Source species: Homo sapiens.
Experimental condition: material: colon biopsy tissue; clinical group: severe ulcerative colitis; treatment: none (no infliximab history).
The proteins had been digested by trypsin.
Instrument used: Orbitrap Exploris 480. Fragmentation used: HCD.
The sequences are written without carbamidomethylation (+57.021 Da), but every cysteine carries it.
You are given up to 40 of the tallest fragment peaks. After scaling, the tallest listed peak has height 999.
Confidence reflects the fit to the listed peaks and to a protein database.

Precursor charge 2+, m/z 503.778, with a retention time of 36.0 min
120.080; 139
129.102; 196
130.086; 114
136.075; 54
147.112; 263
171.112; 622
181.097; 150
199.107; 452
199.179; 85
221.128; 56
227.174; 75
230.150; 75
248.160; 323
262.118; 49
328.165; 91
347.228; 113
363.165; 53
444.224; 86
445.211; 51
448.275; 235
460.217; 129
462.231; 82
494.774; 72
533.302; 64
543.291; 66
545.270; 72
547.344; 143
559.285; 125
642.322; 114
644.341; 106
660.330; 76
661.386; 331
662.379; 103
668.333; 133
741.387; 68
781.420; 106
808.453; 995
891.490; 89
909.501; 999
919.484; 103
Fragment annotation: y8 = 909.501, y7 = 808.453, a2 = 171.112, b2 = 199.107, y6 = 661.386, y2 = 248.160, y1 = 147.112, y4 = 448.275, y1-H2O = 129.102, b2-H2O = 181.097, y5 = 547.344, imm. F = 120.080, b4 = 460.217, b5 = 559.285, y1-NH3 = 130.086, b6-H2O = 642.322, y3 = 347.228, b3-H2O = 328.165, y8-H2O = 891.490, int(TFNV) = 462.231, b6 = 660.330, y2-H2O = 230.150, precursor-H2O 2+ = 494.774, b7-H2O = 741.387, int(TFN) = 363.165, int(FN) = 262.118
Likeliest peptide: PTFNVTVTK
Est. probability: 0.99
Modifications: none
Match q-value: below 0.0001
Organism: Homo sapiens
Specificity: one end was not made by the enzyme
Order not fixed by the main ion series: none